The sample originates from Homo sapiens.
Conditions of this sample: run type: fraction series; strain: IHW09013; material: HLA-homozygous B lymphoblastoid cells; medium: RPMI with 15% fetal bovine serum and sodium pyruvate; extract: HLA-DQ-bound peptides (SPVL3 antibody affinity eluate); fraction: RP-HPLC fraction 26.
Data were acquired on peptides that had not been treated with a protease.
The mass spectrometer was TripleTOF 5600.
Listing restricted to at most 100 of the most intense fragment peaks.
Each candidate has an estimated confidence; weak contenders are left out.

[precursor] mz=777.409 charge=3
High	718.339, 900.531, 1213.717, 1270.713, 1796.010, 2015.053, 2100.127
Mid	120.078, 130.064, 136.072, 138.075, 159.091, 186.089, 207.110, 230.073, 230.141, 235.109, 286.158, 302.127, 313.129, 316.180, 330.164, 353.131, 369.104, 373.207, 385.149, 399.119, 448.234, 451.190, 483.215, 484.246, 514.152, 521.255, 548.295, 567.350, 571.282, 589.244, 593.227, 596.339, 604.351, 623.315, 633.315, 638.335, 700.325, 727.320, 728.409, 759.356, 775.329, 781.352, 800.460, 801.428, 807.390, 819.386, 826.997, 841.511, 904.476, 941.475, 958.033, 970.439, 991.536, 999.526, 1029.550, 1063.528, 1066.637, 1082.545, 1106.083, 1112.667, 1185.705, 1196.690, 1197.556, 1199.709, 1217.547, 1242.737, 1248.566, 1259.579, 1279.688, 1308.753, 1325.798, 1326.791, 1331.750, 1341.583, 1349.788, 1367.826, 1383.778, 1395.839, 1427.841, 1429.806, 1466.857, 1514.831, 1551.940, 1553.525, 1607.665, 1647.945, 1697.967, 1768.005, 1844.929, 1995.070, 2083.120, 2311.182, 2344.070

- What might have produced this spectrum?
  1. DNWDTLASTLSKVREQLGPVT [confident, 99%]

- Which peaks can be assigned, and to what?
  316.180 is y3; 373.207 is y4; 1213.717 is y11; 1326.791 is y12; 1427.841 is y13; 1514.831 is y14; 900.531 is y17 2+; 958.033 is y18 2+; 230.073 is b2; 1844.929 is b16; 2015.053 is b18; 1106.083 is b20 2+; 596.339 is y6-H2O; 1196.690 is y11-NH3; 1308.753 is y12-H2O; 841.511 is y16-NH3 2+; 2083.120 is y19-H2O; 399.119 is b3-NH3; 514.152 is b4-NH3; 727.320 is b6-H2O; 999.526 is b18-NH3 2+; 330.164 is internal DTL; 159.091 is imm W

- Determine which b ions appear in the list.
  b2, b16, b18 and b20.